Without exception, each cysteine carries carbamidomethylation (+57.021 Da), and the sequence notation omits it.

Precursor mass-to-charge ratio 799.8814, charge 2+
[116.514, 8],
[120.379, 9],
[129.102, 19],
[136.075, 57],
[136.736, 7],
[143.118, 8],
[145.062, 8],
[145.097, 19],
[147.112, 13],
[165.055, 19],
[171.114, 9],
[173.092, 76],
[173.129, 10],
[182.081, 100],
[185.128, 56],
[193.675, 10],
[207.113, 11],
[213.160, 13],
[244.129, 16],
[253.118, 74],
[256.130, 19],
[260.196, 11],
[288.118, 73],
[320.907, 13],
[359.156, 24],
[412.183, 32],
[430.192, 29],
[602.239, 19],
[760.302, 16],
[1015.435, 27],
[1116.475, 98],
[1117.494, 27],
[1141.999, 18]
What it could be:
* TADAAGDGTTTATVLAY, probability 99%
PTMs: none
Formula: C67H107N17O28
Monoisotopic mass: 1597.7471 Da
Mass error: +0.7 ppm
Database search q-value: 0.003
Source protein: Chaperonin GroEL (groEL, P42383)
Position in protein: 80-96
Species: Helicobacter pylori
Cleavage: one end was not made by the enzyme
Peak identities: 136.075 is imm Y, 145.097 is a2, 173.092 is b2, 182.081 is y1, 185.128 is internal-LA, 213.160 is internal-VL, 253.118 is y2, 288.118 is b3, 359.156 is b4, 412.183 is b5-H2O, 430.192 is b5, 602.239 is b7, 760.302 is b9, 1015.435 is b12-H2O, 1116.475 is b13-H2O

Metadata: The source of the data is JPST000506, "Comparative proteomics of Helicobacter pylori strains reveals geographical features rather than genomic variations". Sample conditions: organism: Helicobacter pylori. Protein cleavage by trypsin.